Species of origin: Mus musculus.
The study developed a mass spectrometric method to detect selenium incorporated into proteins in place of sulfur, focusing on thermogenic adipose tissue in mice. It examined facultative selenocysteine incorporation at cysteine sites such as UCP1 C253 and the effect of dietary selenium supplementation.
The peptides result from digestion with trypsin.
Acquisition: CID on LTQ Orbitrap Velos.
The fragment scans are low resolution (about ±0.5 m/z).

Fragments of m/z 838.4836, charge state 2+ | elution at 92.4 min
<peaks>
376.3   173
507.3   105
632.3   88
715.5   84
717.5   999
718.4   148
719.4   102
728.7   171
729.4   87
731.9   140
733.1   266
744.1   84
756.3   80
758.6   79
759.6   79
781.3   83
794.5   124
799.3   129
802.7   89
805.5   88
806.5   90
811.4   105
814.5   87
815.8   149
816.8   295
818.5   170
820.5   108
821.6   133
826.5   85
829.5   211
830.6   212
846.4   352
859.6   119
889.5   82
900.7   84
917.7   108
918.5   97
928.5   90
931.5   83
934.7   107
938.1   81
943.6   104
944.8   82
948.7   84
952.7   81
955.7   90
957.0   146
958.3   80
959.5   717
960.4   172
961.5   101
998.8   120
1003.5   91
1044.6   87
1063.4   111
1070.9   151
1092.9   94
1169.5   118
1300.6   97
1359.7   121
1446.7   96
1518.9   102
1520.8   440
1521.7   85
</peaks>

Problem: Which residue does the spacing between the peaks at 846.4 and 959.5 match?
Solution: The residue mass of leucine or isoleucine (L/I) is 113.1, which matches the gap of 113.1.

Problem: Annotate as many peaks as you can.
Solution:
376.3 → y1
507.3 → y2
717.5 → y4
830.6 → y5
943.6 → y6
1044.6 → y7
1359.7 → y9
632.3 → b3
733.1 → b4
846.4 → b5
959.5 → b6
1169.5 → b8
1300.6 → b9
829.5 → p-H2O++
718.4 → y4 iso1
960.4 → b6 iso1

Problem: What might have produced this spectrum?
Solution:
  (+229.16)-SSC(+125.05)TIIPLMK(+229.16), probability 99%

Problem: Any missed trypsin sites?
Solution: None were missed.

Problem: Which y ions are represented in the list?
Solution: y1, y2, y4, y5, y6, y7 and y9.

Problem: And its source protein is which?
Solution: Fatty acid synthase (Fasn, P19096), residues 777 to 786.

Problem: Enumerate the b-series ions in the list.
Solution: b3, b4, b5, b6, b8 and b9.